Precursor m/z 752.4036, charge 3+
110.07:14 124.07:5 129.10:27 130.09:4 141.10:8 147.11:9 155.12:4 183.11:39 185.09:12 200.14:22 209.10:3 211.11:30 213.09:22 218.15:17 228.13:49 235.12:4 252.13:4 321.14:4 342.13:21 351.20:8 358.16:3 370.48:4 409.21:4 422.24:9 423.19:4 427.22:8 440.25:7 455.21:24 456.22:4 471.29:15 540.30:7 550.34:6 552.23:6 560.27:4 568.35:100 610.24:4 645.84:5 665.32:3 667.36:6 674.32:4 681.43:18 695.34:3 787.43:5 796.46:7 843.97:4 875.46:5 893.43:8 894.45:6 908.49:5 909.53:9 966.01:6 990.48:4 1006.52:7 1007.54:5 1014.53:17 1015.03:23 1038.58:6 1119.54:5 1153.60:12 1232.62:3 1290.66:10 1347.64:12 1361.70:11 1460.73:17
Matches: {"INPDEILVAHDELDLPPGVAK": "99%"}
Calculated monoisotopic mass: 2254.1845 Da
Intensity explained: 74%
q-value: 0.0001
Neutral mass: 2254.189 Da
Stretches of unproven order: I1-N2, L7-V8, P17-V19
Assigned peaks:
110.07 14 immonium H
124.07 5 ?
129.10 27 y1-18
130.09 4 y1-17
141.10 8 ?
147.11 9 y1
155.12 4 ?
183.11 39 ?
185.09 12 internal-PD-28
200.14 22 a2
209.10 3 internal-AH
211.11 30 b2-17
213.09 22 internal-PD
218.15 17 y2
228.13 49 b2
235.12 4 ?
252.13 4 internal-PPG
321.14 4 ?
342.13 21 internal-PDE
351.20 8 internal-PPGV
358.16 3 internal-DEI
370.48 4 ?
409.21 4 ?
422.24 9 internal-PPGVA
423.19 4 b4-17
427.22 8 ?
440.25 7 ?
455.21 24 internal-PDEI
456.22 4 ?
471.29 15 y5
540.30 7 ?
550.34 6 ?
552.23 6 b5-17
560.27 4 ?
568.35 100 y6
610.24 4 ?
645.84 5 y12(2+)
665.32 3 b6-17
667.36 6 internal-PDEILV
674.32 4 ?
681.43 18 y7
695.34 3 ?
787.43 5 y15(2+)
796.46 7 y8
843.97 4 y16(2+)
875.46 5 ?
893.43 8 ?
894.45 6 ?
908.49 5 y17(2+)
909.53 9 y9
966.01 6 y18(2+)
990.48 4 ?
1006.52 7 ?
1007.54 5 ?
1014.53 17 y19(2+)
1015.03 23 y19(2+) iso1
1038.58 6 y10
1119.54 5 ?
1153.60 12 y11
1232.62 3 ?
1290.66 10 y12
1347.64 12 ?
1361.70 11 y13
1460.73 17 ?

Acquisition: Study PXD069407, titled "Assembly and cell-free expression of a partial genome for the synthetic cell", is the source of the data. Experimental condition: material: cell-free expression reaction (PURE system); time: 16 h at 37 °C; extract: tryptic digest. Proteins were proteolysed with trypsin. Mass spectrometer used: Q Exactive.